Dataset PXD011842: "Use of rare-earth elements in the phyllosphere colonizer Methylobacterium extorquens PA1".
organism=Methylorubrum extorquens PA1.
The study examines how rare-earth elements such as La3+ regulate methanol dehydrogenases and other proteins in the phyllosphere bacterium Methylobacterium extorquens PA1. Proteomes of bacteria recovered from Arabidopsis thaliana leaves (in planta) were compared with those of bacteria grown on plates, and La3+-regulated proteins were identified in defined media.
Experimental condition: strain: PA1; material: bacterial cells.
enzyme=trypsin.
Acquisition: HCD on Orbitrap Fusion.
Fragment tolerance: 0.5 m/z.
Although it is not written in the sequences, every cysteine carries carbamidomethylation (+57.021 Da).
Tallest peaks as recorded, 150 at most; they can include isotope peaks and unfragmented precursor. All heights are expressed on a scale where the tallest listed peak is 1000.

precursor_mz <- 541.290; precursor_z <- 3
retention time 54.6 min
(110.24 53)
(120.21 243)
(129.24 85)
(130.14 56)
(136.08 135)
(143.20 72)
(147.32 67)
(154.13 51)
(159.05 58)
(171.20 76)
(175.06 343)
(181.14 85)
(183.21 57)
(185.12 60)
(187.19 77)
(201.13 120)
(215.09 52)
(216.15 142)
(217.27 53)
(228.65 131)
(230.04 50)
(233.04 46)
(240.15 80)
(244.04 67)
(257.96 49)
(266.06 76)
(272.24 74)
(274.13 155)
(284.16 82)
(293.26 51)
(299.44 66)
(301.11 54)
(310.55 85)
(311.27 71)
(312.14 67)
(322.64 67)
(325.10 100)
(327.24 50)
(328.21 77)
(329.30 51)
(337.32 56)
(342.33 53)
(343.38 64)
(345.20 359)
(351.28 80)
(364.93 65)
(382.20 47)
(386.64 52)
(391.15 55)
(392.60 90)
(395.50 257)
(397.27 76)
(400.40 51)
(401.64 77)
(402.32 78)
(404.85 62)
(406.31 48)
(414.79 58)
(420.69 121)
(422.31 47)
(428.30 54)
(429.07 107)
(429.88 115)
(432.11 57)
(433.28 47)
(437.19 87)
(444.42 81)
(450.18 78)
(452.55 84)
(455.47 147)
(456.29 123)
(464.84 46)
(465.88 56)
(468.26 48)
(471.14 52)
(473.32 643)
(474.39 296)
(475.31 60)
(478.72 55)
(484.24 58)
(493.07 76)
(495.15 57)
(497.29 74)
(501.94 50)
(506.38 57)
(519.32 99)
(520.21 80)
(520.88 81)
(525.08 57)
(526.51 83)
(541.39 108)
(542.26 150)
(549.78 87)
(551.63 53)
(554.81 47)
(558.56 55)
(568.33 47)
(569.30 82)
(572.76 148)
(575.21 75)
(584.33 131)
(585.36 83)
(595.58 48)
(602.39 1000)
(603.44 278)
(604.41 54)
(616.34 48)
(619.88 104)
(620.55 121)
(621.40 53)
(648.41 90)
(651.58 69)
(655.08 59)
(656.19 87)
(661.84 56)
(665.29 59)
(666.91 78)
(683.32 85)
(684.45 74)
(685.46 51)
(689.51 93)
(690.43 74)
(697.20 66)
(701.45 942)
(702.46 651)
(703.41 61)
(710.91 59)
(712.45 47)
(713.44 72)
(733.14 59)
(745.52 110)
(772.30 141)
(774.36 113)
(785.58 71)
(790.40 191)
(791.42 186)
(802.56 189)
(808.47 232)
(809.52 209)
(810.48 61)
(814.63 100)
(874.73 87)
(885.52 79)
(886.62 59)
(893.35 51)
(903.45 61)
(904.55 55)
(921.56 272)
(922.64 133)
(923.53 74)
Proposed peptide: KDTQFSTIVEQAVR
Conf.: 0.99
Competing matches: none
Monoisotopic mass: 1620.8471 Da; Matched intensity: 32%; Backbone bonds with an ion: 5 of 13; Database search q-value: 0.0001; Protein's organism: Methylorubrum extorquens; Measured neutral mass: 1620.848 Da; Residues the ladder does not order: K1-T7, E10-A12
Fragment ions:
120.21 → F immonium
175.06 → y1
216.15 → a2
274.13 → y2
345.20 → b3 or y3
351.28 → y6++
473.32 → y4 or b4
584.33 → y5-H2O
602.39 → y5
603.44 → y5 M+1
701.45 → y6
790.40 → b7-H2O
808.47 → b7
814.63 → y7
921.56 → b8
922.64 → b8 M+1